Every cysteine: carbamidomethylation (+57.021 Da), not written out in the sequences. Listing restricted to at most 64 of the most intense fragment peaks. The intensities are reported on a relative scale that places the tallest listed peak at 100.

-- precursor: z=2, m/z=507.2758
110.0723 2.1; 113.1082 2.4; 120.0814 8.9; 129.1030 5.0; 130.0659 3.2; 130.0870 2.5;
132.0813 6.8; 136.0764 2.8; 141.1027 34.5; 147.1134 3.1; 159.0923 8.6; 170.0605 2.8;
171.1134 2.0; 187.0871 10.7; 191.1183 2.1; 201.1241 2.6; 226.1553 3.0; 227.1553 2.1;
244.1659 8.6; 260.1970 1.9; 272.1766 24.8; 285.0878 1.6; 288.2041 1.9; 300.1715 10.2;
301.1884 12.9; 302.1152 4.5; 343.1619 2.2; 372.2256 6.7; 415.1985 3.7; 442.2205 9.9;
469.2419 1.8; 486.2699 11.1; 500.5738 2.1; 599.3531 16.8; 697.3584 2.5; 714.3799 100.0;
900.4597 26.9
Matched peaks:
y1 +K	147.1134
y2 +P	244.1659
y3 +G	301.1884
y4 +A	372.2256
y5 +N	486.2699
y6 +I	599.3531
y7 +D	714.3799
y8 +W	900.4597
b2 +LW	300.1715
b3 +D	415.1985
y1-H2O	129.1030
y1-NH3	130.0870
y2-H2O	226.1553
y5-NH3	469.2419
y7-NH3	697.3584
y8-NH3++	442.2205
a2	272.1766
WD internal	302.1152
DIN internal	343.1619
Imm-W	159.0923
Candidate: LWDINAGPK
Confidence in the match: firm, 99%
Modifications: none; Formula: C47H72N12O13; Intensity explained: 75%; Cleavages seen: 8 of 8; From protein: Histone-binding protein RBBP7 (RBBP7, Q16576); Location: 203-211; Protein's organism: Homo sapiens; Stretches of unproven order: none

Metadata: organism=Homo sapiens. Fragmentation was done with HCD.